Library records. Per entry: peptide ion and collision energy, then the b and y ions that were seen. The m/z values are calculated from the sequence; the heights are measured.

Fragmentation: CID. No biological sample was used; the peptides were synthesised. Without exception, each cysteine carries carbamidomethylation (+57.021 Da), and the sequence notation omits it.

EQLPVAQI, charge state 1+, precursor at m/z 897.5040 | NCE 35
260.160(1) = y2
331.198(2) = y3
371.193(1) = b3
430.266(1) = y4
468.245(1) = b4
527.319(100) = y5
567.314(6) = b5
638.351(26) = b6
640.403(25) = y6
766.409(50) = b7
768.461(1) = y7

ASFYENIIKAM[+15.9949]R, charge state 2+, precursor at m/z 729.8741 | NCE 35
306.145(5) = b3
322.154(5) = y2
374.231(1) = y6(2+)
393.191(47) = y3
431.252(7) = y7(2+)
469.208(14) = b4
495.774(10) = y8(2+)
521.286(85) = y4
577.305(56) = y9(2+)
598.251(14) = b5
634.370(100) = y5
642.818(8) = b11(2+)
650.840(72) = y10(2+)
694.356(43) = y11(2+)
712.294(43) = b6
747.455(28) = y6
825.378(46) = b7
861.497(77) = y7
938.462(27) = b8
990.540(58) = y8
1066.557(4) = b9
1137.594(17) = b10
1153.603(17) = y9
1284.629(12) = b11
1300.672(4) = y10
1387.704(1) = y11

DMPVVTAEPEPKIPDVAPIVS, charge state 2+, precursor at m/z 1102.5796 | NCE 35
344.127(1) = b3
415.255(22) = y4
443.196(3) = b4
486.292(11) = y5
542.264(6) = b5
568.340(1) = y11(2+)
585.361(1) = y6
643.312(4) = b6
681.387(1) = y13(2+)
700.388(1) = y7
704.363(1) = b13(2+)
714.349(7) = b7
745.909(1) = y14(2+)
781.427(1) = y15(2+)
797.440(15) = y8
810.403(1) = b15(2+)
831.951(1) = y16(2+)
843.392(44) = b8
859.937(3) = b16(2+)
881.485(4) = y17(2+)
895.456(14) = b17(2+)
910.524(2) = y9
940.444(1) = b9
943.982(12) = b18(2+)
979.546(16) = y19(2+)
1000.524(36) = b19(2+)
1038.619(2) = y10
1045.066(1) = y20(2+)
1050.058(100) = b20(2+)
1069.487(8) = b10
1135.672(16) = y11
1166.540(1) = b11
1264.715(2) = y12
1294.635(1) = b12
1361.767(97) = y13
1407.719(24) = b13
1490.810(14) = y14
1504.772(1) = b14
1561.847(7) = y15
1619.799(3) = b15
1662.895(9) = y16
1718.867(17) = b16
1761.963(2) = y17
1789.904(42) = b17
1861.032(1) = y18
1886.957(1) = b18
2000.041(1) = b19

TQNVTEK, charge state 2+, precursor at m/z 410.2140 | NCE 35
147.113(4) = y1
230.114(39) = b2
276.155(3) = y2
344.156(4) = b3
359.690(10) = y6(2+)
377.203(17) = y3
443.225(3) = b4
476.271(5) = y4
544.273(3) = b5
590.314(100) = y5
673.315(1) = b6
718.373(2) = y6

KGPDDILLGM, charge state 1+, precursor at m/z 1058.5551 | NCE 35
398.203(8) = b4
433.248(1) = y4
513.230(18) = b5
626.314(28) = b6
661.359(1) = y6
739.398(37) = b7
776.386(2) = y7
852.483(100) = b8
873.439(8) = y8
909.504(36) = b9
930.460(17) = y9

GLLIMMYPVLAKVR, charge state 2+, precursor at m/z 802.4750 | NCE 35
274.187(1) = y2
284.197(11) = b3
391.766(2) = y7(2+)
397.281(6) = b4
402.282(4) = y3
473.298(8) = y8(2+)
473.319(8) = y4
528.321(9) = b5
538.818(5) = y9(2+)
586.404(7) = y5
604.338(13) = y10(2+)
659.362(12) = b6
660.880(21) = y11(2+)
665.885(2) = b12(2+)
685.472(3) = y6
715.419(1) = b13(2+)
717.422(18) = y12(2+)
773.964(4) = y13(2+)
782.525(100) = y7
822.425(8) = b7
919.478(1) = b8
945.588(78) = y8
1018.546(1) = b9
1076.629(65) = y9
1131.630(2) = b10
1202.668(1) = b11
1207.669(59) = y10
1320.753(8) = y11
1330.763(1) = b12
1429.831(3) = b13
1433.837(1) = y12

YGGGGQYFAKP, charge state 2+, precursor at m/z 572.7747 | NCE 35
221.092(7) = b2
244.166(26) = y2
278.114(7) = b3
313.171(5) = y5(2+)
315.203(17) = y3
335.135(1) = b4
377.200(2) = y6(2+)
392.156(4) = b5
434.222(2) = y8(2+)
462.271(25) = y4
491.243(5) = y10(2+)
515.243(26) = b10(2+)
520.215(12) = b6
625.334(12) = y5
683.278(11) = b7
753.393(5) = y6
810.414(5) = y7
830.347(24) = b8
867.436(7) = y8
901.384(82) = b9
924.457(18) = y9
981.479(9) = y10
1029.479(100) = b10

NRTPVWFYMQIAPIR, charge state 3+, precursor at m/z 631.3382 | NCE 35
193.132(1) = y3(2+)
235.130(1) = b4(2+)
271.151(1) = b2
284.664(1) = b5(2+)
285.192(1) = y5(2+)
288.203(1) = y2
349.221(2) = y6(2+)
372.199(2) = b3
377.703(1) = b6(2+)
385.256(62) = y3
414.742(4) = y7(2+)
451.238(6) = b7(2+)
456.293(63) = y4
469.252(1) = b4
496.273(10) = y8(2+)
532.769(12) = b8(2+)
568.320(6) = b5
569.377(22) = y5
569.807(22) = y9(2+)
598.289(20) = b9(2+)
662.319(26) = b10(2+)
662.847(26) = y10(2+)
697.436(17) = y6
712.381(2) = y11(2+)
718.861(93) = b11(2+)
754.379(100) = b12(2+)
754.399(100) = b6
802.906(2) = b13(2+)
811.432(3) = y13(2+)
828.476(6) = y7
859.448(8) = b14(2+)
889.482(1) = y14(2+)
901.468(6) = b7
991.539(3) = y8
1064.531(5) = b8
1138.608(1) = y9
1195.572(1) = b9
1323.630(1) = b10
1324.687(1) = y10
1423.755(1) = y11
1436.714(1) = b11
1507.751(1) = b12

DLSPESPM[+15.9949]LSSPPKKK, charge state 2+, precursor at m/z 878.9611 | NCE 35
275.208(2) = y2
316.150(2) = b3
403.303(1) = y3
413.203(1) = b4
442.782(1) = y8(2+)
500.355(4) = y4
516.299(1) = y9(2+)
542.246(2) = b5
564.826(4) = y10(2+)
597.408(29) = y5
608.342(17) = y11(2+)
629.278(3) = b6
672.863(2) = y12(2+)
684.440(11) = y6
721.390(100) = y13(2+)
726.330(1) = b7
764.906(41) = y14(2+)
771.472(11) = y7
805.908(4) = b15(2+)
821.448(59) = y15(2+)
884.556(3) = y8
986.450(3) = b9
1031.592(2) = y9
1073.482(3) = b10
1128.645(30) = y10
1160.514(7) = b11
1215.677(17) = y11
1257.567(1) = b12
1344.719(2) = y12
1354.620(1) = b13
1441.772(10) = y13
1482.714(2) = b14
1528.804(1) = y14
1610.809(2) = b15

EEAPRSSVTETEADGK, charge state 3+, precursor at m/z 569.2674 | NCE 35
204.134(13) = y2
259.092(3) = b2
260.124(1) = y5(2+)
292.145(1) = b5(2+)
310.648(13) = y6(2+)
319.161(9) = y3
330.130(2) = b3
335.661(1) = b6(2+)
375.169(6) = y7(2+)
379.177(3) = b7(2+)
390.198(34) = y4
425.693(54) = y8(2+)
428.712(3) = b8(2+)
475.227(7) = y9(2+)
479.235(3) = b9(2+)
518.743(2) = y10(2+)
519.241(43) = y5
543.757(4) = b10(2+)
562.259(3) = y11(2+)
583.283(1) = b5
594.281(2) = b11(2+)
620.289(100) = y6
658.802(3) = b12(2+)
670.315(1) = b6
688.836(25) = y13(2+)
694.320(2) = b13(2+)
724.355(37) = y14(2+)
749.331(53) = y7
751.834(9) = b14(2+)
757.348(3) = b7
780.345(1) = b15(2+)
788.876(3) = y15(2+)
850.379(59) = y8
856.416(5) = b8
949.447(3) = y9
957.464(1) = b9
1036.479(1) = y10
1086.506(1) = b10
1123.511(1) = y11